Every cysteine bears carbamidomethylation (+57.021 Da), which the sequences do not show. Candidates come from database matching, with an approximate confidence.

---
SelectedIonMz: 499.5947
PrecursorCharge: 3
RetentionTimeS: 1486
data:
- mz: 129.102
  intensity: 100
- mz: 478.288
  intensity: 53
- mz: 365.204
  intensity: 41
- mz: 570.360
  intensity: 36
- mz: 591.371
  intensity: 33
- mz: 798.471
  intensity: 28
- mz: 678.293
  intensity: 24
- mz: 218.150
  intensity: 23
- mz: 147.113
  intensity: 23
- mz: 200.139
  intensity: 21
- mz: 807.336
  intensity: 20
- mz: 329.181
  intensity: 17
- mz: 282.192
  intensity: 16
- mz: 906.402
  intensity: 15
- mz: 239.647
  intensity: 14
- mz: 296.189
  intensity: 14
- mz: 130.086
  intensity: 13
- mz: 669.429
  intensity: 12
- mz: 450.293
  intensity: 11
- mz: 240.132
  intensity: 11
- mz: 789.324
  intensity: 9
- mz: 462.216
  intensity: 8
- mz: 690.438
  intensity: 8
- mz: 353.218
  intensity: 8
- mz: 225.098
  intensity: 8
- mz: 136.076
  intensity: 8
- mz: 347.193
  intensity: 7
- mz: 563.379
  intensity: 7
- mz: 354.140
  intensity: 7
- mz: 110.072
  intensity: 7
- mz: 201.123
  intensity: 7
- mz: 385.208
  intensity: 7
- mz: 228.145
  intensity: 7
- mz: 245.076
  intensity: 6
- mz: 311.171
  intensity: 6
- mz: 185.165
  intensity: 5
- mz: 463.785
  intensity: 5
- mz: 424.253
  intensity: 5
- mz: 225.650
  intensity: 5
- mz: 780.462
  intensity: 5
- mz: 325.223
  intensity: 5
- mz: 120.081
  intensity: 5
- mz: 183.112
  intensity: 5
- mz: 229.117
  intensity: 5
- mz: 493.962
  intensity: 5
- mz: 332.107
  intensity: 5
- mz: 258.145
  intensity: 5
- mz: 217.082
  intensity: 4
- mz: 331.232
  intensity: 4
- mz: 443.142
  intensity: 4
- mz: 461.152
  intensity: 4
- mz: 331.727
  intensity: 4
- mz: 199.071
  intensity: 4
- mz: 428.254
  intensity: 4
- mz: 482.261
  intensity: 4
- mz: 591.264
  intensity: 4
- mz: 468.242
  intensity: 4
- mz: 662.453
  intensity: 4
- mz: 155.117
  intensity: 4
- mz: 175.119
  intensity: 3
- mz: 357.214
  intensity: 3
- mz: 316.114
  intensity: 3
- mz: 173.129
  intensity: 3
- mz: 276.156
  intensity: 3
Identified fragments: [(110.07, "Imm-H"), (129.10, "y1-H2O+"), (130.09, "y1-NH3+"), (147.11, "y1+"), (199.07, "ES-H2O internal"), (200.14, "y2-H2O+"), (201.12, "y2-NH3+"), (217.08, "ES internal"), (218.15, "y2+"), (228.15, "b2+"), (229.12, "VE internal"), (239.65, "b4++"), (245.08, "ED internal"), (296.19, "b5++"), (316.11, "DEA internal"), (329.18, "y3-H2O+"), (332.11, "SED internal"), (347.19, "y3+"), (365.20, "b3+"), (450.29, "a4+"), (461.15, "ESED internal"), (462.22, "y4+"), (478.29, "b4+"), (563.38, "a5+"), (591.26, "y5+"), (591.37, "b5+"), (678.29, "y6+"), (690.44, "b6+"), (789.32, "y7-H2O+"), (807.34, "y7+"), (906.40, "y8+")]
Best candidate: ARHILVESEDEAK
Confidence in the match: almost certain, 99%
Formula: C63H105N19O23 | Precursor error: -0.5 ppm | Matched intensity: 68% | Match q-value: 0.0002 | Observed mass: 1495.762 Da

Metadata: Enzyme used for proteolysis: trypsin. Tandem mass spectra were obtained on Q Exactive Plus by means of HCD fragmentation.